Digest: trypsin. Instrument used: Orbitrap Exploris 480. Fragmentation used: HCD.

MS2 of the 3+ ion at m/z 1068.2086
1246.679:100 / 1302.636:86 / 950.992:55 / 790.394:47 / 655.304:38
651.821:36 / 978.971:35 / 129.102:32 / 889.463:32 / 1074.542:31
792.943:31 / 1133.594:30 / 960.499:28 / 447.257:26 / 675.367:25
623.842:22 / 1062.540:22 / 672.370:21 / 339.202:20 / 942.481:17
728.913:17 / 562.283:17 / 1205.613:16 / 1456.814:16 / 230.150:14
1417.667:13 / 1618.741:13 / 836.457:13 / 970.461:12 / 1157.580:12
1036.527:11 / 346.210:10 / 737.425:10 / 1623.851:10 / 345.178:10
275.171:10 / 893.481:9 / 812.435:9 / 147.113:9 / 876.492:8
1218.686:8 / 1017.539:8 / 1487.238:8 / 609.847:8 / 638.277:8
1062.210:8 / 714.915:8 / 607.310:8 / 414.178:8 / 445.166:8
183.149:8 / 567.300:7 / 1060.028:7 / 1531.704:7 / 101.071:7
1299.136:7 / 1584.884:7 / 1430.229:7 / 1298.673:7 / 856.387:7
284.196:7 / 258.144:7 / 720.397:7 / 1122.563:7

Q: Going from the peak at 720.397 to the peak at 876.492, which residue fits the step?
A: Measured gap 156.095 versus residue mass 156.101: a match to arginine (R).

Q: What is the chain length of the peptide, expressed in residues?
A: The peptide has 28 residues.

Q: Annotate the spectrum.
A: y1 +K (147.11), y2 +Q (275.17), y3 +A (346.21), y4 +T (447.26), y5 +D (562.28), y6 +L (675.37), y7 +D (790.39), y8 +V (889.46), y9 +A (960.50), y10 +N (1074.54), y12 +PM (1302.64), y12^2 (651.82), y13 +D (1417.67), y14 +N (1531.70), y15 +S (1618.74), y18^2 +PLQ (978.97), y26^2 (1487.24), b2 +TK (230.15), b3 +D (345.18), b5 +YV (607.31), b6 +I (720.40), b7 +R (876.49), b9 +QE (1133.59), b9^2 (567.30), b10 +L (1246.68), b10^2 (623.84), b11^2 +P (672.37), b12 +L (1456.81), b12^2 (728.91), b13 +Q (1584.88), b13^2 (792.94), b14^2 +S (836.46), b15^2 +N (893.48), b16^2 +D (950.99), b20^2 (1157.58), y1-H2O (129.10), y2-NH3 (258.14), y9-H2O (942.48), y18-NH3^2 (970.46), a10 (1218.69), prec-H2O^3 (1062.21), prec-NH3^3 (1062.54), internal PLQ (339.20), internal PMNA (414.18), internal QSND (445.17), internal PLQSND (655.30), immonium Q (101.07)

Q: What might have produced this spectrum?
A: TKDYVIRQELPLQSNDPMNAVDLDTAQK
Assignment confidence: 0.99

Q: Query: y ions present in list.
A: y1, y2, y3, y4, y5, y6, y7, y8, y9, y10, y12, y13, y14, y15, y18 and y26.

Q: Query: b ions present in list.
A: b2, b3, b5, b6, b7, b9, b10, b11, b12, b13, b14, b15, b16 and b20.

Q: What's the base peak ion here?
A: Peak m/z 1246.679 -> b10: the first 10 residues (TKDYVIRQEL), charge 1+.

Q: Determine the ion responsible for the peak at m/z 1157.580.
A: For m/z 1157.580, the assignment is b20^2: the first 20 residues (TKDYVIRQELPLQSNDPMNA), charge 2+.